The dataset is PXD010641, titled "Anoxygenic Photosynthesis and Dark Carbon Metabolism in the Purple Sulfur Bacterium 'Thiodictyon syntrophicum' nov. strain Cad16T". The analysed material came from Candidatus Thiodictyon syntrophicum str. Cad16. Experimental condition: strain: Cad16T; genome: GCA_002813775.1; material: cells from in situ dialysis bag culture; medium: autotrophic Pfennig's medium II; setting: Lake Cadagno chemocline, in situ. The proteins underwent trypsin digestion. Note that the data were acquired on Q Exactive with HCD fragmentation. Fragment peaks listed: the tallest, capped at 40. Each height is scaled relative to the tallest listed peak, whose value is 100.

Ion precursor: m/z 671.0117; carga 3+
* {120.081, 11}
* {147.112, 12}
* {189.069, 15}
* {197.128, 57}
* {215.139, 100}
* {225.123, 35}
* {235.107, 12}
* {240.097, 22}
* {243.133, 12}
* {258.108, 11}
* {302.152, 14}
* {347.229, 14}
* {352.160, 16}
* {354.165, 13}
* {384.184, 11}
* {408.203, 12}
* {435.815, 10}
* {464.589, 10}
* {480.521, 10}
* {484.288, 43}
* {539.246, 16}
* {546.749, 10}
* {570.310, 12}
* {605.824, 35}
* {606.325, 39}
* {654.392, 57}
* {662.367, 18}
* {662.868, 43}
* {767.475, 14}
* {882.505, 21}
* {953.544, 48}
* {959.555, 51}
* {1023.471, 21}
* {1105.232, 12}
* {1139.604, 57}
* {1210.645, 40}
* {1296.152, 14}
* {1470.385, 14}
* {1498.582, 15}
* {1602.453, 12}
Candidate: ELEQGMLAGEADLAVHSLK 99%
PTMs: none
Molecular formula: C86H143N23O30S
Calculated mass: 2010.0092 Da
Precursor error: +2.0 ppm
Protein match: Porphobilinogen deaminase (hemC, A0A2K8U619)
Position in protein: 64-82
Organism: Candidatus Thiodictyon
What each peak is: 147.112 is y1, 189.069 is int(GM), 215.139 is a2, 225.123 is b2-H2O, 240.097 is int(EQ-H2O), 243.133 is b2, 258.108 is int(EQ), 302.152 is int(GML), 347.229 is y3, 354.165 is b3-H2O, 484.288 is y4, 539.246 is b5-H2O, 570.310 is y11(2+), 605.824 is y12(2+), 606.325 is y12(2+) iso1, 654.392 is y6, 662.367 is y13(2+), 767.475 is y7, 882.505 is y8, 953.544 is y9, 1139.604 is y11, 1210.645 is y12